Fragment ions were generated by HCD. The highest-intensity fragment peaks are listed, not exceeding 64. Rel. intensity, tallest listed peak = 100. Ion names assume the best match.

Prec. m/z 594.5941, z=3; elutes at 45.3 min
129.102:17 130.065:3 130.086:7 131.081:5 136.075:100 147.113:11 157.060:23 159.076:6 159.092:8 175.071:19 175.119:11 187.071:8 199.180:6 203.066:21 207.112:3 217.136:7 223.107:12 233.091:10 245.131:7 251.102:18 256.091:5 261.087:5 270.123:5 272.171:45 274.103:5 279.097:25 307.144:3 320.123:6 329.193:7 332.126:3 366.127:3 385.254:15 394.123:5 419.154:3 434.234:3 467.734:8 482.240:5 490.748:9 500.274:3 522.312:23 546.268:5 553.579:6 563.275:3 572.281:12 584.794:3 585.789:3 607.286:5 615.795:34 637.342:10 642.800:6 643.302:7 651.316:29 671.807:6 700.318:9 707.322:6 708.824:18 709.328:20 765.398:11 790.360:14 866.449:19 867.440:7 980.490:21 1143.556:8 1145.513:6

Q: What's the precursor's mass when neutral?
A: Applying (m/z − 1.00728) × 3 yields 1780.760 Da.

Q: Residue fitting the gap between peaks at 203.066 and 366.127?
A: Spacing 163.061 -> tyrosine (Y), residue mass 163.063.

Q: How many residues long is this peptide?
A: Length: 15 residues.

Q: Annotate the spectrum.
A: 175.119 y1 | 272.171 y2 | 385.254 y3 | 522.312 y4 | 637.342 y5 | 765.398 y6 | 866.449 y7 | 980.490 y8 | 490.748 y8++ | 1143.556 y9 | 572.281 y9++ | 615.795 y10++ | 651.316 y11++ | 708.824 y12++ | 790.360 y13++ | 203.066 b2 | 366.127 b3 | 482.240 y8-NH3++ | 563.275 y9-H2O++ | 607.286 y10-NH3++ | 642.800 y11-NH3++ | 700.318 y12-NH3++ | 175.071 a2 | 131.081 int. AS-CO | 159.076 int. AS | 187.071 int. DA | 223.107 int. SY-CO | 233.091 int. SY-H2O | 251.102 int. SY | 256.091 int. DAS-H2O | 274.103 int. DAS | 279.097 int. DY | 394.123 int. DYD | 136.075 imm(Y) | 643.302 y11-NH3++ isotope | 709.328 y12++ isotope

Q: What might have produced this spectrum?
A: SDYDASYNTQDHLPR 99%

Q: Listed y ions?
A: y1, y2, y3, y4, y5, y6, y7, y8, y9, y10, y11, y12 and y13.